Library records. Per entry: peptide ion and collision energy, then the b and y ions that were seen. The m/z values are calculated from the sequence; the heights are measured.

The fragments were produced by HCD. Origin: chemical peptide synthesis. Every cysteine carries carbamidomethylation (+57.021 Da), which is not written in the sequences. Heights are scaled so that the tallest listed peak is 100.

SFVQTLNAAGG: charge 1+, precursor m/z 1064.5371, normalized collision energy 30
<peaks>
* 235.108,92 [b2]
* 275.135,10 [y4]
* 334.176,58 [b3]
* 389.178,15 [y5]
* 462.235,38 [b4]
* 563.282,75 [b5]
* 676.366,23 [b6]
* 731.368,11 [y8]
* 861.446,100 [b8]
* 932.484,10 [b9]
</peaks>

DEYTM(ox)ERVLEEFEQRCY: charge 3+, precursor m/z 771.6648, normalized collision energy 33
<peaks>
* 182.081,37 [y1]
* 245.077,100 [b2]
* 342.112,16 [y2]
* 408.140,5 [b3]
* 471.187,8 [b7^2]
* 498.213,18 [y3]
* 509.188,4 [b4]
* 626.271,60 [y4]
* 755.314,46 [y5]
* 764.864,16 [y11^2]
* 829.386,24 [y12^2]
* 902.383,38 [y6]
* 902.903,17 [y13^2]
* 953.427,42 [y14^2]
* 986.441,6 [b15^2]
* 1031.425,20 [y7]
* 1034.959,26 [y15^2]
* 1040.435,10 [b8]
* 1160.468,17 [y8]
</peaks>

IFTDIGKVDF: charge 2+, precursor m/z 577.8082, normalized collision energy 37
<peaks>
* 166.086,43 [y1]
* 261.160,96 [b2]
* 281.113,32 [y2]
* 339.695,1 [y6^2]
* 362.207,9 [b3]
* 380.182,9 [y3]
* 477.234,25 [b4]
* 508.277,43 [y4]
* 565.298,100 [y5]
* 647.340,1 [b6]
* 678.382,56 [y6]
* 793.409,23 [y7]
* 874.503,3 [b8]
* 894.457,36 [y8]
* 989.530,2 [b9]
* 1041.525,9 [y9]
</peaks>

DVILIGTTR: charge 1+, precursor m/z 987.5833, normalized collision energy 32
<peaks>
* 175.119,34 [y1]
* 215.103,20 [b2]
* 276.167,7 [y2]
* 328.187,100 [b3]
* 377.214,4 [y3]
* 434.236,13 [y4]
* 441.271,76 [b4]
* 547.320,9 [y5]
* 554.355,13 [b5]
* 611.376,6 [b6]
* 660.404,5 [y6]
* 712.424,4 [b7]
* 773.488,6 [y7]
* 872.556,82 [y8]
</peaks>

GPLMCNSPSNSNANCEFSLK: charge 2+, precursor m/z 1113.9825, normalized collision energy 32
<peaks>
* 147.113,19 [y1]
* 155.081,38 [b2]
* 260.197,14 [y2]
* 268.166,68 [b3]
* 347.229,36 [y3]
* 399.206,15 [b4]
* 494.297,29 [y4]
* 559.237,13 [b5]
* 623.340,13 [y5]
* 673.280,6 [b6]
* 734.330,8 [y13^2]
* 760.312,18 [b7]
* 783.371,27 [y6]
* 897.413,29 [y7]
* 944.396,4 [b9]
* 968.451,23 [y8]
* 980.403,2 [y17^2]
* 1058.439,4 [b10]
* 1082.494,30 [y9]
* 1145.471,3 [b11]
* 1169.526,31 [y10]
* 1283.568,14 [y11]
* 1370.600,15 [y12]
* 1467.653,100 [y13]
* 1554.685,27 [y14]
* 1668.728,14 [y15]
* 1828.759,15 [y16]
* 1959.799,3 [y17]
</peaks>

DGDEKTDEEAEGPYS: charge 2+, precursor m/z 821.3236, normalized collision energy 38
<peaks>
* 173.056,33 [b2]
* 269.113,69 [y2]
* 288.083,75 [b3]
* 366.166,100 [y3]
* 417.125,46 [b4]
* 423.187,41 [y4]
* 510.194,20 [b9^2]
* 545.220,21 [b5]
* 646.268,47 [b6]
* 761.295,41 [b7]
* 890.337,29 [b8]
* 1019.380,46 [b9]
* 1090.417,23 [b10]
* 1276.481,20 [b12]
</peaks>

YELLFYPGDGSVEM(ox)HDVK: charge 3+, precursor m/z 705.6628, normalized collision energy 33
<peaks>
* 147.113,13 [y1]
* 246.181,19 [y2]
* 293.113,98 [b2]
* 361.208,3 [y3]
* 406.197,31 [b3]
* 498.267,6 [y4]
* 509.237,2 [y9^2]
* 519.281,3 [b4]
* 566.751,3 [y10^2]
* 595.261,5 [y11^2]
* 643.788,100 [y12^2]
* 645.302,7 [y5]
* 725.319,21 [y13^2]
* 774.345,8 [y6]
* 798.854,2 [y14^2]
* 855.396,1 [y15^2]
* 873.413,6 [y7]
* 960.445,3 [y8]
* 1017.467,11 [y9]
* 1132.494,4 [y10]
* 1189.515,9 [y11]
* 1286.568,30 [y12]
* 1449.631,2 [y13]
</peaks>

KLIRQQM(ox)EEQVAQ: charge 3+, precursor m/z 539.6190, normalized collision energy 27
<peaks>
* 147.076,100 [y1]
* 218.114,45 [y2]
* 317.182,1 [y3]
* 522.287,3 [b8^2]
* 586.808,13 [b9^2]
* 650.838,91 [b10^2]
* 700.372,74 [b11^2]
* 735.890,55 [b12^2]
* 1172.609,1 [b9]
</peaks>

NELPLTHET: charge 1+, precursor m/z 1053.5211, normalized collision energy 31
<peaks>
* 244.093,33 [b2]
* 357.177,33 [b3]
* 386.167,67 [y3]
* 454.230,8 [b4]
* 487.215,36 [y4]
* 567.314,2 [b5]
* 668.361,11 [b6]
* 697.352,100 [y6]
* 805.420,15 [b7]
* 810.436,19 [y7]
* 934.463,19 [b8]
</peaks>